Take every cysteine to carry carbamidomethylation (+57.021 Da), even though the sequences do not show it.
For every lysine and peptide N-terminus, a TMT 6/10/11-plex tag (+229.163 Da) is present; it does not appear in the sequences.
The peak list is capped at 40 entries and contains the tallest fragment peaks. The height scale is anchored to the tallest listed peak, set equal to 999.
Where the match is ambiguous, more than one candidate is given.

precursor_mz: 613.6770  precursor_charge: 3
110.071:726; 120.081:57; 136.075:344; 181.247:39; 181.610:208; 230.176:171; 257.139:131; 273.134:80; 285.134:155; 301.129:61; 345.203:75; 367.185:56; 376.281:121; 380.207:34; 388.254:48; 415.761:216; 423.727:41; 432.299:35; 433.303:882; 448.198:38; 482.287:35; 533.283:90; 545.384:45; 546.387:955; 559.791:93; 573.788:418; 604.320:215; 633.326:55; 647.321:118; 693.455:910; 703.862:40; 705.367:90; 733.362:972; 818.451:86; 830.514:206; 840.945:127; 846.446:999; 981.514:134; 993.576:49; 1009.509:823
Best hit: DSTAELYHFIGK
Conf.: 0.99
Molecular formula: C79[13C]8H133N17[15N]2O24
Mass error: +6.1 ppm
Backbone bonds with an ion: 10 of 11
From protein: Methionine--tRNA ligase (metG, Q8X7E7)
Residues: 285-296
Precursor neutral mass: 1838.009 Da
Peak identities: imm(H) = 110.071; imm(F) = 120.081; imm(Y) = 136.075; internal-HF-28 = 257.139; internal-YH-28 = 273.134; internal-HF = 285.134; internal-YH = 301.129; b_1 = 345.203; y_1 = 376.281; y_5^2 = 415.761; y_2 = 433.303; internal-YHF = 448.198; b_3 = 533.283; y_3 = 546.387; b_8^2 = 573.788; b_4 = 604.320; b_9^2 = 647.321; y_4 = 693.455; b_10^2 = 703.862; a_5 = 705.367; b_5 = 733.362; a_6 = 818.451; y_5 = 830.514; b_6 = 846.446; a_7 = 981.514; y_6 = 993.576; b_7 = 1009.509

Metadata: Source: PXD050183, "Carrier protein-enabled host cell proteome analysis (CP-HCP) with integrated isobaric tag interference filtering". The sample was taken from Escherichia coli. The sample: strain: DH5-alpha; material: cell lysate digest; medium: LB broth. The peptides come from proteins digested with trypsin. Which instrument and fragmentation? Orbitrap Fusion and HCD.